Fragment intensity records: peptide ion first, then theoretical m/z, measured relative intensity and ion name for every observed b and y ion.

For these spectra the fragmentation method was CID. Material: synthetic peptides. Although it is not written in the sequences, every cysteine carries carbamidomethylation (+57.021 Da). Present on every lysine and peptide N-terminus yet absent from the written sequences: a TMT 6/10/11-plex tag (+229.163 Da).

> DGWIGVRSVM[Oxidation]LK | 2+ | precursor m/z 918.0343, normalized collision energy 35
376.2757 10 y1
489.3598 25 y2
673.8580 5 b10^2+
745.9394 100 y11^2+
1346.7089 15 b10

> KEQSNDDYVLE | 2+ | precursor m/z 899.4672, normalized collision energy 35
523.2762 2 y4
580.8192 23 b6^2+
587.4281 2 b1
638.3032 72 y5
716.4707 3 b2
719.8644 69 b8^2+
769.3986 100 b9^2+
825.9406 37 b10^2+
844.5293 2 b3
867.3730 2 y7
1160.6312 2 b6
1275.6581 2 b7
1438.7214 2 b8
1537.7899 2 b9

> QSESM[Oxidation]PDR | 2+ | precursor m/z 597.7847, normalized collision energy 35
175.1190 28 y1
290.1459 1 y2
358.2288 26 b1
375.6580 2 y6^2+
387.1987 17 y3
445.2608 12 b2
534.2341 8 y4
574.3034 86 b3
621.2661 52 y5
661.3354 20 b4
750.3087 5 y6
808.3708 61 b5
837.3407 28 y7
905.4236 1 b6
1020.4506 100 b7